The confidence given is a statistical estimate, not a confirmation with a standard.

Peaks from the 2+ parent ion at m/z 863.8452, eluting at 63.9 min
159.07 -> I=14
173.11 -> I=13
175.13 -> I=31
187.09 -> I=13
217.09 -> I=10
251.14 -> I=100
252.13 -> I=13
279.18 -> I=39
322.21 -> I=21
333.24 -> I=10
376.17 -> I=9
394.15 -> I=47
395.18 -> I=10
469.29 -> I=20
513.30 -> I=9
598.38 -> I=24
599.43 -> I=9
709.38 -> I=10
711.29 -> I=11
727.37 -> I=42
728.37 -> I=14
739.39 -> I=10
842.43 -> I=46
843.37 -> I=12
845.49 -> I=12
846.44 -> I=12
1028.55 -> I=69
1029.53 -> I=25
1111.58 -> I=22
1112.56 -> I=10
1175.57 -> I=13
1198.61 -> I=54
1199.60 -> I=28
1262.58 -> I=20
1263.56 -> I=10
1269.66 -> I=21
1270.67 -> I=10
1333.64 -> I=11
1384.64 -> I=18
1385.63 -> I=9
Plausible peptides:
#1 DYDASM[+15.9949]WDEEFFR (0.99)
Mods: oxidation on M6; Precursor error: +8.2 ppm; Explained intensity: 68%; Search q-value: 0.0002; Source protein: Reiske iron-sulfur protein, mitochondrial (Tb09.211.4700, Q38D40); Protein positions: 102-114; Neutral mass: 1725.676 Da
Annotated peaks: y1+ at 175.13 | y2+ at 322.21 | y3+ at 469.29 | y4+ at 598.38 | y5+ at 727.37 | y6+ at 842.43 | y7+ at 1028.55 | y8+ at 1175.57 | y9+ at 1262.58 | y10+ at 1333.64 | b2+ at 279.18 | b3+ at 394.15 | y5-H2O+ at 709.38 | b3-H2O+ at 376.17 | a2+ at 251.14 | W immonium at 159.07 | b3+ 13C at 395.18 | y4+ 13C at 599.43 | y5+ 13C at 728.37 | y6+ 13C at 843.37 | y7+ 13C at 1029.53 | y9+ 13C at 1263.56

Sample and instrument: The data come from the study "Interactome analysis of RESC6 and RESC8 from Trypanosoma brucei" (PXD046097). Sample from Trypanosoma brucei. Experimental condition: strain: procyclic form 29-13; material: mitochondrial extract; extract: streptavidin pulldown of biotinylated proteins; genotype: RESC8-TurboID, RESC14 RNAi. Proteins were proteolysed with trypsin. Spectra were recorded on Orbitrap Fusion Lumos using HCD fragmentation. Expect fragment mass errors of up to 0.5 m/z.